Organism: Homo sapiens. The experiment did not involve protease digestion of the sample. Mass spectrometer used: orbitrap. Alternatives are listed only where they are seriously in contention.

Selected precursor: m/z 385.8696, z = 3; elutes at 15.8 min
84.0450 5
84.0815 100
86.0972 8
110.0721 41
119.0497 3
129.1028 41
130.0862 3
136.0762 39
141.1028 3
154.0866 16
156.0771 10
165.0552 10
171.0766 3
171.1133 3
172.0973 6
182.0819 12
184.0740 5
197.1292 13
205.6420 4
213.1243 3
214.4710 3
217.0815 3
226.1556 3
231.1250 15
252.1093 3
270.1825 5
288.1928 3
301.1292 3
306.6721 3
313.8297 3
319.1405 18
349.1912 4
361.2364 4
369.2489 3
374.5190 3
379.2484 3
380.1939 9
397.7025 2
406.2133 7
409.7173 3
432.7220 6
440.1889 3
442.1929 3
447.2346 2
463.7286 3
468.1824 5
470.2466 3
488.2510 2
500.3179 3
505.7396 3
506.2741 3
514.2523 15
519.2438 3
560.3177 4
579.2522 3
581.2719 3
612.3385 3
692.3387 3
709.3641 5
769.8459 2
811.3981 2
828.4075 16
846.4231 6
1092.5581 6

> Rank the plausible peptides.
KTDNHLKHY, probability 99%

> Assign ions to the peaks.
84.08 imm(K-NH3) | 86.10 imm(L/I) | 110.07 imm(H) | 136.08 imm(Y) | 182.08 y1 | 213.12 b2-NH3 | 301.13 y2-H2O | 319.14 y2 | 349.19 y5++ | 379.25 internal HLK | 380.19 parent-NH3+++ | 397.70 y6-NH3++ | 406.21 y6++ | 442.19 b4-NH3 | 447.23 y3 | 463.73 y7++ | 468.18 internal TDNH | 505.74 y8-NH3++ | 514.25 y8++ | 560.32 y4 | 579.25 b5-NH3 | 692.34 b6-NH3 | 709.36 b6

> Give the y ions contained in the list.
y1, y2, y3, y4, y5, y6, y7 and y8.

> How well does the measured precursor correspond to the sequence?
The calculated m/z is 385.8684, so the error is +3.2 ppm.

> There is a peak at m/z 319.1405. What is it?
At m/z 319.1405 the ion is y2, which denotes the last 2 residues (HY), charge 1+.

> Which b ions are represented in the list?
b6.